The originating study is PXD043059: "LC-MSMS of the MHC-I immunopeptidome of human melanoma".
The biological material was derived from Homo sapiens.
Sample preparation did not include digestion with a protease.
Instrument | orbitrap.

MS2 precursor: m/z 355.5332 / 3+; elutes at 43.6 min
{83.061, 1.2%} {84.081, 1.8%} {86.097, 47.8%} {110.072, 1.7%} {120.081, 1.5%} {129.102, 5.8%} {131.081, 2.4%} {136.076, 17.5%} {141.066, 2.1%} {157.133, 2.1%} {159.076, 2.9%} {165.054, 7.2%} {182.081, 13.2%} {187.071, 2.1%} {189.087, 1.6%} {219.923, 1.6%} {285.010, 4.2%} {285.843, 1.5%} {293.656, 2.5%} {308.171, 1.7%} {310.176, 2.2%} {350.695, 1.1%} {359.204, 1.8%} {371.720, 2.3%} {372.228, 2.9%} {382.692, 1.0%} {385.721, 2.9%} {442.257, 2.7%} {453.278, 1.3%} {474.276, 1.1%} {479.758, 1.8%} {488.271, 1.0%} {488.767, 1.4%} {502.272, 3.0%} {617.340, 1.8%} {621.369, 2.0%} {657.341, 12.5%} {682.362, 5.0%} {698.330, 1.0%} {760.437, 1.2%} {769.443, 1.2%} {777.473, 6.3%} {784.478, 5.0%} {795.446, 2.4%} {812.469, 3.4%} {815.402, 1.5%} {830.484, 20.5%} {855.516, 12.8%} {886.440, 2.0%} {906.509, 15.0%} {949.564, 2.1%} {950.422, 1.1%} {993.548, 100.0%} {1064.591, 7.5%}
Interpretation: ASERGRLLY [very strong, 99%]
Elemental formula: C46H77N15O14
Theoretical neutral mass: 1063.5774 Da
Precursor mass error: +0.3 ppm
Backbone bonds with an ion: 7 of 8
Protein match: Aldehyde dehydrogenase 1A1 (ALDH1A1, P00352)
Protein positions: 82-90
Order not shown by the fragments: G5-R6
Ion assignments: 182.081 [y1], 621.369 [y5], 777.473 [y6], 906.509 [y7], 993.548 [y8], 159.076 [b2], 657.341 [b6], 385.721 [b7(2+)], 442.257 [b8(2+)], 760.437 [y6-NH3], 488.271 [y8-H2O(2+)], 488.767 [y8-NH3(2+)], 141.066 [b2-H2O], 131.081 [a2], 86.097 [imm. L/I], 136.076 [imm. Y]